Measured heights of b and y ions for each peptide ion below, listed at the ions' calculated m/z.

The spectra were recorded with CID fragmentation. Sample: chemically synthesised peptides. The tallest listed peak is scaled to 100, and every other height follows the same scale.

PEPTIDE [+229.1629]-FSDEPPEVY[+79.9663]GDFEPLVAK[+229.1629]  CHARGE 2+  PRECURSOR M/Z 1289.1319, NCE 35
376.276/12 y1,
377.239/8 b1,
447.313/15 y2,
464.271/8 b2,
546.381/11 y3,
579.298/100 b3,
659.465/2 y4,
708.340/88 b4,
756.518/50 y5,
773.891/2 y11(2+),
805.393/5 b5,
838.413/9 y12(2+),
885.561/10 y6,
886.939/7 y13(2+),
902.446/5 b6,
935.466/12 y14(2+),
999.987/4 y15(2+),
1031.488/23 b7,
1032.629/58 y7,
1057.500/6 y16(2+),
1101.016/8 y17(2+),
1130.557/20 b8,
1147.656/11 y8,
1204.677/30 y9,
1373.586/8 b9,
1430.608/7 b10,
1447.707/19 y10,
1545.635/30 b11,
1546.776/30 y11,
1675.818/5 y12,
1692.703/7 b12,
1772.871/24 y13,
1821.746/26 b13,
1869.924/64 y14,
1918.799/2 b14,
1998.966/5 y15

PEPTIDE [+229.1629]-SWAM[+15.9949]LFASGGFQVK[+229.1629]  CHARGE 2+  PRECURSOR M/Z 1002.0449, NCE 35
317.202/9 b1,
376.276/55 y1,
475.344/32 y2,
476.277/5 y7(2+),
503.282/25 b2,
574.319/42 b3,
585.329/7 y9(2+),
603.403/19 y3,
715.389/3 y11(2+),
721.354/28 b4,
750.471/15 y4,
807.493/28 y5,
834.438/33 b5,
843.947/3 y13(2+),
864.514/63 y6,
951.546/100 y7,
981.507/42 b6,
1022.583/85 y8,
1052.544/33 b7,
1139.576/20 b8,
1169.652/78 y9,
1196.597/6 b9,
1253.619/7 b10,
1282.736/36 y10,
1400.687/9 b11,
1429.771/10 y11,
1500.808/11 y12,
1528.746/11 b12,
1627.814/17 b13,
1686.888/5 y13

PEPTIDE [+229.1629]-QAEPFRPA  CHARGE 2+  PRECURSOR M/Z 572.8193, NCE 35
187.108/6 y2,
343.209/3 y3,
358.229/19 b1,
429.266/12 b2,
479.769/100 b6(2+),
490.277/2 y4,
528.295/10 b7(2+),
558.308/92 b3,
587.330/63 y5,
655.361/3 b4,
716.373/7 y6,
787.410/23 y7,
802.430/15 b5,
958.531/1 b6

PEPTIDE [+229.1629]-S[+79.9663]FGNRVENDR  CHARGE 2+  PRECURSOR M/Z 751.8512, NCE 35
290.146/5 y2,
397.169/19 b1,
404.189/30 y3,
436.205/3 b5(2+),
480.236/1 y8(2+),
485.739/3 b6(2+),
533.231/9 y4,
544.237/2 b2,
550.260/5 b7(2+),
553.771/17 y9(2+),
601.258/5 b3,
607.282/9 b8(2+),
632.300/9 y5,
664.795/15 b9(2+),
715.301/10 b4,
788.401/4 y6,
871.402/12 b5,
902.444/3 y7,
959.465/8 y8,
970.471/4 b6,
1099.514/29 b7,
1106.534/23 y9,
1213.556/12 b8,
1328.583/100 b9

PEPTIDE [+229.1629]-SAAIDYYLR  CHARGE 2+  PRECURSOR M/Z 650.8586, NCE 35
288.203/1 y2,
317.202/5 b1,
388.239/6 b2,
451.266/1 y3,
459.276/10 b3,
572.361/8 b4,
614.330/100 y4,
687.387/99 b5,
729.357/3 y5,
842.441/3 y6,
850.451/15 b6,
913.478/4 y7,
984.515/5 y8,
1013.514/14 b7,
1126.598/9 b8

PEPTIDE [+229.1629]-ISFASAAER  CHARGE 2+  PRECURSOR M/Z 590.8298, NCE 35
175.119/14 y1,
304.162/1 y2,
343.254/27 b1,
375.199/2 y3,
376.190/1 y7(2+),
430.286/16 b2,
446.236/5 y4,
533.268/9 y5,
604.305/13 y6,
648.392/22 b4,
735.424/22 b5,
751.373/20 y7,
806.461/32 b6,
838.405/100 y8,
877.498/38 b7,
1006.541/55 b8

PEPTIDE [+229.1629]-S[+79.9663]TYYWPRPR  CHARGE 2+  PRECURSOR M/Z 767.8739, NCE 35
272.172/5 y2,
356.206/1 y5(2+),
397.169/3 b1,
428.273/1 y3,
498.216/1 b2,
525.326/19 y4,
569.793/4 y8(2+),
632.292/7 b7(2+),
661.280/4 b3,
680.818/4 b8(2+),
711.405/100 y5,
824.343/16 b4,
874.468/9 y6,
1010.422/13 b5,
1037.532/6 y7,
1138.579/5 y8,
1263.576/8 b7,
1360.629/3 b8

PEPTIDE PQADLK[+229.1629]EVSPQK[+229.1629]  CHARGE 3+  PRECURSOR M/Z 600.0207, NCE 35
226.119/11 b2,
297.156/5 b3,
301.197/17 y3(2+),
344.713/11 y4(2+),
376.276/26 y1,
412.183/16 b4,
441.766/28 b6(2+),
504.334/10 y2,
506.287/34 b7(2+),
525.267/4 b5,
555.821/100 b8(2+),
637.398/10 y7(2+),
647.864/2 b10(2+),
688.419/81 y4,
693.940/17 y8(2+),
711.893/5 b11(2+),
751.453/18 y9(2+),
786.972/25 y10(2+),
787.488/40 y5,
851.001/4 y11(2+),
916.530/5 y6,
1110.636/1 b8,
1197.668/3 b9

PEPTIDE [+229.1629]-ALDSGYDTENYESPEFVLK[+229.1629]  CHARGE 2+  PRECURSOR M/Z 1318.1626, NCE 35
376.276/9 y1,
414.291/6 b2,
489.360/26 y2,
529.318/68 b3,
588.428/14 y3,
616.350/9 b4,
673.372/11 b5,
735.497/24 y4,
836.435/17 b6,
864.539/5 y5,
951.462/100 b7,
961.592/73 y6,
1048.624/67 y7,
1052.510/11 b8,
1177.667/27 y8,
1181.552/30 b9,
1295.595/19 b10,
1340.730/18 y9,
1454.773/28 y10,
1458.659/24 b11,
1583.815/9 y11,
1587.701/49 b12,
1674.733/35 b13,
1684.863/62 y12,
1799.890/13 y13,
1900.829/10 b15,
1962.953/4 y14

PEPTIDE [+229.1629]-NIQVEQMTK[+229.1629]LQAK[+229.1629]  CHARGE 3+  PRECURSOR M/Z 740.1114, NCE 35
344.213/42 b1,
344.731/8 y4(2+),
376.276/54 y1,
447.313/42 y2,
457.297/35 b2,
523.360/31 y5(2+),
573.884/35 y6(2+),
575.371/50 y3,
585.356/54 b3,
639.404/42 y7(2+),
684.424/38 b4,
688.456/96 y4,
703.434/81 y8(2+),
765.939/100 b9(2+),
767.955/62 y9(2+),
813.467/50 b5,
817.489/50 y10(2+),
822.481/88 b10(2+),
881.518/73 y11(2+),
886.511/88 b11(2+),
922.029/35 b12(2+),
938.061/73 y12(2+),
941.525/38 b6,
1045.713/23 y5,
1072.566/15 b7,
1146.761/15 y6,
1173.614/4 b8,
1277.802/8 y7,
1405.860/4 y8

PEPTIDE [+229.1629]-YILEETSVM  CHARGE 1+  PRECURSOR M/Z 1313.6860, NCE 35
393.234/10 b1,
506.318/24 b2,
619.402/24 b3,
748.444/52 b4,
877.487/83 b5,
921.460/14 y8,
978.535/90 b6,
1065.567/100 b7,
1164.635/86 b8